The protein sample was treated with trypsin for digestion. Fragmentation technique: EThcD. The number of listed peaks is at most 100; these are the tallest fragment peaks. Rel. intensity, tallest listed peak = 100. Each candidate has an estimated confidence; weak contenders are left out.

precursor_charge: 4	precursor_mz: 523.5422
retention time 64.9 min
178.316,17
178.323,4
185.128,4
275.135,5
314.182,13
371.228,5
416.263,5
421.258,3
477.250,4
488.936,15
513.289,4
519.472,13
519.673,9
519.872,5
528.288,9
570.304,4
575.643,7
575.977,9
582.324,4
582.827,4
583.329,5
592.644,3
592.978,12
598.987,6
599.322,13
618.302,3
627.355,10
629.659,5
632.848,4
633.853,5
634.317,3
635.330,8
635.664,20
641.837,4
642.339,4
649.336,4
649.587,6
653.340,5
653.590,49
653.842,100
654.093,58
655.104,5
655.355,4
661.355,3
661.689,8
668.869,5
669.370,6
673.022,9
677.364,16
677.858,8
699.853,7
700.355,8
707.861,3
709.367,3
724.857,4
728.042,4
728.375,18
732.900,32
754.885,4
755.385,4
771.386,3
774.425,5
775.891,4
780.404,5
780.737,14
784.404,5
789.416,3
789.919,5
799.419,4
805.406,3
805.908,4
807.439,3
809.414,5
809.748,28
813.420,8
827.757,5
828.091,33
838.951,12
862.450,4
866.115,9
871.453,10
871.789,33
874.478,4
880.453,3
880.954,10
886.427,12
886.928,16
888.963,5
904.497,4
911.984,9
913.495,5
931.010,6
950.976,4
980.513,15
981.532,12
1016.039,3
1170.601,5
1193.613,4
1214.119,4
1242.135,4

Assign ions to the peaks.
{"y13++": 732.900, "y13+++": 488.936, "z4": 416.263, "z14++": 774.425, "z16+++": 583.329, "b5": 528.288, "b6": 627.355, "b6++": 314.182, "c8": 904.497, "c11++": 618.302, "c14++": 789.416, "c15++": 838.951, "c17++": 931.010, "c18++": 981.532, "b17-H2O++": 913.495, "c14++ M+1": 789.919}

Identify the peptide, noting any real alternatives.
RNGTVVPYTDDKITVAITK
Match confidence: 0.98

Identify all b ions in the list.
b5 and b6.

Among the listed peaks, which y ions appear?
y13.